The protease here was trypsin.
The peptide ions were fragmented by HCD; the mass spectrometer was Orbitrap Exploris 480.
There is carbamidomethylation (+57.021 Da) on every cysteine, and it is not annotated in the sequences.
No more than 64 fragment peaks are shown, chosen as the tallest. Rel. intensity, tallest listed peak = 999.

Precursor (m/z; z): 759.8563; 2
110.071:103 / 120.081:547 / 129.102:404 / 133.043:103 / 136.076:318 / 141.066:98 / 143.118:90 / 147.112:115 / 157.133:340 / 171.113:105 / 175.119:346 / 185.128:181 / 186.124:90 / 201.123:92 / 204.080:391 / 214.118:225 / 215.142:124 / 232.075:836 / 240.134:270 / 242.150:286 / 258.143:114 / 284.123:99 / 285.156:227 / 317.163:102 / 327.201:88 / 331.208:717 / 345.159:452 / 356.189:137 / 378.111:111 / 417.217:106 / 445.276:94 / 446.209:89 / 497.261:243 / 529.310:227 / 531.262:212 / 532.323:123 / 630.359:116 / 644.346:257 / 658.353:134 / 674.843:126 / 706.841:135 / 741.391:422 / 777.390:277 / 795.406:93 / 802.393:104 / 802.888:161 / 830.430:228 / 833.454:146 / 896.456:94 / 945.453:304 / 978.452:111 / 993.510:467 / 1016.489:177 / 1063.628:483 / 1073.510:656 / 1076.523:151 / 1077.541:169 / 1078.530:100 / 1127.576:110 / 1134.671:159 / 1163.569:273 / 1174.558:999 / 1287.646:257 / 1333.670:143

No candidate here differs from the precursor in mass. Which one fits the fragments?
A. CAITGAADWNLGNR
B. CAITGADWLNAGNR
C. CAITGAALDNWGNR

Option: B; peptide: CAITGADWLNAGNR.

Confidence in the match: firm, 99%
Identified fragments: 1174.558 = y11 | 232.075 = b2 | 1073.510 = y10 | 345.159 = b3 | 204.080 = a2 | 175.119 = y1 | 945.453 = y8 | 1287.646 = y12 | 644.346 = y6 | 830.430 = y7 | 531.262 = y5 | 1016.489 = y9 | 417.217 = y4 | 133.043 = a1 | 317.163 = a3 | 446.209 = b4